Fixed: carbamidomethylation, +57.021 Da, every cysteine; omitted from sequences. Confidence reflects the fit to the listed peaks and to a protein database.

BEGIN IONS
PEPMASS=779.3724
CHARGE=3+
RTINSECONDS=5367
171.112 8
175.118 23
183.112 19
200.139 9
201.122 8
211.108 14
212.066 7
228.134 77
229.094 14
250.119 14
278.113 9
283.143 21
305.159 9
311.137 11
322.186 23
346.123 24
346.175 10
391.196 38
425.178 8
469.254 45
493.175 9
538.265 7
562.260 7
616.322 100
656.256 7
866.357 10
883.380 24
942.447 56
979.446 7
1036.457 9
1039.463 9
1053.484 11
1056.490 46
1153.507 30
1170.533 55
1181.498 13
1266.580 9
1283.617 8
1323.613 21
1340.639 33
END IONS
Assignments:
mz,ion
175.118,y(1)+
322.186,y(2)+
469.254,y(3)+
616.322,y(4)+
942.447,y(6)+
1056.490,y(7)+
1170.533,y(8)+
1283.617,y(9)+
1340.639,y(10)+
228.134,b(2)+
391.196,b(3)+
538.265,b(4)+
883.380,b(7)+
1053.484,b(9)+
305.159,y(2)-NH3+
1039.463,y(7)-NH3+
1153.507,y(8)-NH3+
1266.580,y(9)-NH3+
1323.613,y(10)-NH3+
211.108,b(2)-NH3+
866.357,b(7)-NH3+
979.446,b(8)-NH3+
1036.457,b(9)-NH3+
200.139,a(2)+
171.112,internal IG
229.094,internal NN
250.119,internal NY-CO
278.113,internal NY
283.143,internal YF-CO
311.137,internal YF
346.123,internal TED
425.178,internal NYF
Possible identities:
1. LNYFTEDIGLNNYYFFFR (confidence 99%)
Monoisotopic mass: 2335.0950 Da; Precursor mass error: +0.2 ppm; Intensity explained: 91%; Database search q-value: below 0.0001; Source protein: Uncharacterized protein (100118565, A0A7M6UW47); Location: 219-236

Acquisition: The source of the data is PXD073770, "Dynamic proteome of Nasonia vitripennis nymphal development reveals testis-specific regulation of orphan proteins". Source organism: Nasonia vitripennis. Protein cleavage by trypsin. The instrument used was Q Exactive HF.